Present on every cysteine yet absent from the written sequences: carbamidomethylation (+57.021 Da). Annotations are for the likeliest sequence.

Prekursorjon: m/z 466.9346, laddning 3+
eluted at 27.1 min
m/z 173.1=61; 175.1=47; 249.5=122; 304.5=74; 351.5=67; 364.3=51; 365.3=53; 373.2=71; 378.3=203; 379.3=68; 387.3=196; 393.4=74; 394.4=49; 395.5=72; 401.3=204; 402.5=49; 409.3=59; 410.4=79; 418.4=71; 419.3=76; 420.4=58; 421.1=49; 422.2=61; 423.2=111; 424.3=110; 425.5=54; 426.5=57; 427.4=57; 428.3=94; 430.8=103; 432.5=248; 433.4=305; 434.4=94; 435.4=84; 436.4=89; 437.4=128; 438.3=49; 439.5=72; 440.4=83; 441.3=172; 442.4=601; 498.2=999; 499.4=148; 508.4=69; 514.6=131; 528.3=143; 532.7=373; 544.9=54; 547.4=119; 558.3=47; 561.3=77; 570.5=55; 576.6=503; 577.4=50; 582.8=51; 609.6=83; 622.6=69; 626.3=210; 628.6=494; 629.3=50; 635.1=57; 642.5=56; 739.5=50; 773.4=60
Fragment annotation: y1+ 175.1, b3+ 365.3, b7-H2O++ 378.3, b7++ 387.3, y3+ 401.3, y3+ iso1 402.5, b8-H2O++ 442.4, y4+ 498.2, y4+ iso1 499.4, y5+ 626.3, y6+ 739.5, b7+ 773.4
Top hit: HKVPPTLQPPER - 99%
Modified residues: none; Chemical formula: C63H103N19O17; Precursor mass error: +2.9 ppm; Backbone bonds with an ion: 6 of 11; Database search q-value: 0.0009

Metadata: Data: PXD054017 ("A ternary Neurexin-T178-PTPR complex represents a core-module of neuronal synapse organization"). The study covers Mus musculus and Rattus norvegicus. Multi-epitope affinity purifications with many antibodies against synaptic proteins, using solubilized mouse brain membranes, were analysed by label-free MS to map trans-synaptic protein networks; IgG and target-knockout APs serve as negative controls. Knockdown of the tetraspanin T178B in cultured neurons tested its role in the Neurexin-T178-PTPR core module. The sample: material: brain membrane fraction; treatment: affinity purification with anti-CAC1E; method: Orbitrap Elite, CID top10. Digestion was done with trypsin. The data were collected using CID fragmentation. Fragment tolerance: 0.5 m/z.